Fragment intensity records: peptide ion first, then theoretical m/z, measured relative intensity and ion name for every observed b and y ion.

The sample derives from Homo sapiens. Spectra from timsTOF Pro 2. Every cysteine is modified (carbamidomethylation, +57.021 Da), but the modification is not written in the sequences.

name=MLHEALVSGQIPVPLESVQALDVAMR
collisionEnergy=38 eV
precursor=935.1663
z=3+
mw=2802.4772
533.771: 604 b10^2
590.313: 753 b11^2
591.292: 614 y5
638.840: 1000 b12^2
704.376: 628 y6
714.879: 541 y13^2
775.413: 416 y7
794.423: 454 b7
881.455: 440 b8
903.472: 309 y8
1002.540: 444 y9
1015.043: 58 b19^2
1050.562: 618 b20^2
1066.535: 367 b10
1179.619: 329 b11
1214.151: 396 b23^2
1218.615: 435 y11
1375.740: 411 b13
1428.752: 526 y13

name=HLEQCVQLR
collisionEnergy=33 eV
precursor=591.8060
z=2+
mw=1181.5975
251.150: 206 b2
380.193: 120 b3
416.262: 155 y3
515.330: 204 y4
668.282: 222 b5
675.361: 371 y5
767.350: 105 b6
803.419: 311 y6
895.409: 150 b7
932.462: 1000 y7
1008.493: 100 b8
1045.546: 373 y8

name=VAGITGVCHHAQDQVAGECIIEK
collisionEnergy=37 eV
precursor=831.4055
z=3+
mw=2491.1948
442.266: 281 b5
460.231: 414 y8^2
499.287: 264 b6
502.324: 312 y4
552.274: 425 b11^2
598.356: 82 b7
616.304: 373 b12^2
662.354: 349 y5
673.817: 442 b13^2
737.846: 404 b14^2
787.381: 158 b15^2
791.397: 353 y6
799.386: 384 y14^2
848.418: 346 y7
851.410: 555 b17^2
895.445: 257 b9
915.931: 370 b18^2
919.455: 123 y8
947.930: 418 y16^2
995.947: 271 b19^2
1018.524: 294 y9
1025.975: 380 y18^2
1032.504: 137 b10
1076.499: 236 y19^2
1133.041: 1000 y20^2
1197.070: 421 y22^2

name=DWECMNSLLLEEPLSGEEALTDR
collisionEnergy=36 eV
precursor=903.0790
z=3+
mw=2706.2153
545.772: 1000 y10^2
591.187: 839 b4
594.299: 818 y11^2
779.883: 748 y14^2
890.421: 623 y8
923.302: 602 b7
977.453: 70 y9
1036.386: 161 b8
1090.537: 581 y10
1149.470: 573 b9
1187.590: 552 y11
1316.633: 399 y12
1391.597: 203 b11
1558.760: 497 y14

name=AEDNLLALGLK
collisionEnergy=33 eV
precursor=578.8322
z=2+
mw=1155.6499
501.340: 1000 y5
543.241: 200 b5
614.424: 624 y6
656.325: 706 b6
727.508: 670 y7
841.551: 635 y8
956.578: 871 y9

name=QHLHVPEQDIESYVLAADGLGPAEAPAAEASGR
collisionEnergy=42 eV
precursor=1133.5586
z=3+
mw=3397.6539
592.289: 625 y13^2
599.304: 726 b10^2
615.336: 667 b5
758.379: 696 y8
829.416: 357 y9
838.407: 649 b14^2
894.949: 548 b15^2
958.459: 530 y10
965.987: 804 b17^2
1029.496: 310 y11
1108.553: 399 b20^2
1126.549: 518 y12
1137.063: 303 b21^2
1183.570: 339 y13
1197.601: 536 b10
1221.108: 690 b23^2
1321.148: 1000 b25^2
1392.670: 583 y28^2
1539.740: 262 y17

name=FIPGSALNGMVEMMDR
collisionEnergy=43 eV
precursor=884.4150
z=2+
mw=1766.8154
261.160: 377 b2
421.186: 338 y3
552.227: 327 y4
573.303: 271 b6
681.269: 408 y5
686.387: 211 b7
780.338: 838 y6
800.430: 236 b8
911.378: 570 y7
968.400: 1000 y8
988.492: 246 b10
1082.443: 937 y9
1087.560: 546 b11
1195.527: 384 y10
1266.564: 229 y11
1353.596: 208 y12
1410.617: 289 y13
1507.670: 334 y14

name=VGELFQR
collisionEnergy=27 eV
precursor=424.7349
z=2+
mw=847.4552
286.140: 280 b3
303.178: 291 y2
450.246: 663 y3
563.330: 617 y4
674.351: 188 b6
692.373: 156 y5
749.394: 1000 y6

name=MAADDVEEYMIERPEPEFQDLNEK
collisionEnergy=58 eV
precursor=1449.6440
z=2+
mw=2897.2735
603.244: 875 b6
618.309: 817 y5
732.287: 981 b7
746.368: 625 y6
893.436: 548 y7
1024.393: 644 b9
1119.532: 1000 y9
1501.728: 789 y12
1553.661: 567 b13

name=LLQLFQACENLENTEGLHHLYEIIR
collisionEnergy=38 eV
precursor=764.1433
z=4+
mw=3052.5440
347.200: 520 y5^2
355.234: 332 b3
468.318: 129 b4
472.272: 594 y7^2
540.801: 842 y8^2
615.386: 307 b5
625.854: 564 y10^2
690.375: 401 y11^2
693.393: 213 y5
740.899: 1000 y12^2
743.445: 653 b6
797.920: 480 y13^2
806.477: 762 y6
814.482: 346 b7
862.442: 480 y14^2
918.984: 956 y15^2
943.536: 460 y7
976.005: 639 y16^2
1040.526: 203 y17^2
1080.595: 307 y8
1103.555: 302 b9
1120.542: 698 y18^2
1156.060: 450 y19^2
1193.679: 346 y9
1217.598: 426 b10
1250.700: 223 y10
1262.618: 401 b21^2
1293.624: 475 y21^2

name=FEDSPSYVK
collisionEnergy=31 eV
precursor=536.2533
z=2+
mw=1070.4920
277.118: 837 b2
392.145: 724 b3
593.329: 301 y5
663.262: 498 b6
680.361: 1000 y6
795.388: 724 y7
924.431: 739 y8
925.394: 172 b8

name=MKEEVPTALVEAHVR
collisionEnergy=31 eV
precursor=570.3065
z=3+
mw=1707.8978
260.143: 130 b2
274.187: 302 y2
355.701: 406 y6^2
389.185: 123 b3
411.246: 230 y3
412.243: 148 y7^2
443.721: 241 b8^2
447.761: 313 y8^2
482.283: 398 y4
498.285: 281 y9^2
500.263: 120 b9^2
546.812: 454 y10^2
596.346: 182 y11^2
611.326: 1000 y5
614.318: 49 b11^2
617.296: 119 b5
710.394: 807 y6
789.436: 128 y14^2
815.397: 148 b7
823.478: 272 y7
886.434: 300 b8
894.516: 206 y8
995.563: 89 y9
999.518: 93 b9
1092.616: 106 y10
1098.586: 57 b10
1191.684: 67 y11
1320.727: 94 y12